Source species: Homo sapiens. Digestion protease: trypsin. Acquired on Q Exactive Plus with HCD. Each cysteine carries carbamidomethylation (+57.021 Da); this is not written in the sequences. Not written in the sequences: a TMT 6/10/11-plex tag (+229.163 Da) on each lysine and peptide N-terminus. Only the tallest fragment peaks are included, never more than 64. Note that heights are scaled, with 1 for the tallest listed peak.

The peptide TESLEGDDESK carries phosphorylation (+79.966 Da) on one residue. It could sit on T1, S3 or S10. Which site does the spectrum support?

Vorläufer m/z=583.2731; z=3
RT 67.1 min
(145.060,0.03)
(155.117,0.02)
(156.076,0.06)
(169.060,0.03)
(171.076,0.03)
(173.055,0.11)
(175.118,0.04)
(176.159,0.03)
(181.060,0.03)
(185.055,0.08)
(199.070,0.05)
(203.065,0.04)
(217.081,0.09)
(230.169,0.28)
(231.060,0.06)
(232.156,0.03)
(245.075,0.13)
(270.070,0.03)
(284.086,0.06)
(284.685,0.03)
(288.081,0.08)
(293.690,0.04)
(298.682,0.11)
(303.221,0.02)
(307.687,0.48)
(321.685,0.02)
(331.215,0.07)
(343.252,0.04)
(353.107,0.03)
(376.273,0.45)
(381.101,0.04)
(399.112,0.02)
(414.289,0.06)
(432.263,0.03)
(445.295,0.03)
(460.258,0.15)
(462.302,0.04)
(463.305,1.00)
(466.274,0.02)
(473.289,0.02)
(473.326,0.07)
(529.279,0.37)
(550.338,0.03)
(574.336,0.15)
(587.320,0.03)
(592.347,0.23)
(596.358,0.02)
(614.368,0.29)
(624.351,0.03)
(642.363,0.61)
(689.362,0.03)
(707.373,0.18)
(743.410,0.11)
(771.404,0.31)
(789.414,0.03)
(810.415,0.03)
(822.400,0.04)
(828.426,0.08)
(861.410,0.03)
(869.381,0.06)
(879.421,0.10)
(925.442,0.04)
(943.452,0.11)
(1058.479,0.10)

Evidence: b1 at 331.215 and b2 at 460.258. Fits S3. Does not fit T1. For y2 at 463.305, y3 at 592.347 and y4 at 707.373, S3 gives a match and placement on S10 gives none. Result: site S3, TES(+79.97)LEGDDESK.

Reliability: very high
Peak annotations: 376.27 [y1]; 463.31 [y2]; 232.16 [y2^2]; 592.35 [y3]; 707.37 [y4]; 822.40 [y5]; 879.42 [y6]; 331.22 [b1]; 460.26 [b2]; 869.38 [b5]; 445.30 [y2-H2O]; 574.34 [y3-H2O]; 689.36 [y4-H2O]; 861.41 [y6-H2O]; 529.28 [b3-H3PO4]; 642.36 [b4-H3PO4]; 771.40 [b5-H3PO4]; 828.43 [b6-H3PO4]; 943.45 [b7-H3PO4]; 1058.48 [b8-H3PO4]; 303.22 [a1]; 432.26 [a2]; 145.06 [int. GD-CO]; 173.06 [int. GD]; 199.07 [int. ES-H2O]; 203.07 [int. DD-CO]; 217.08 [int. ES]; 231.06 [int. DD]; 245.08 [int. DE]; 288.08 [int. GDD]; 230.17 [intact tag]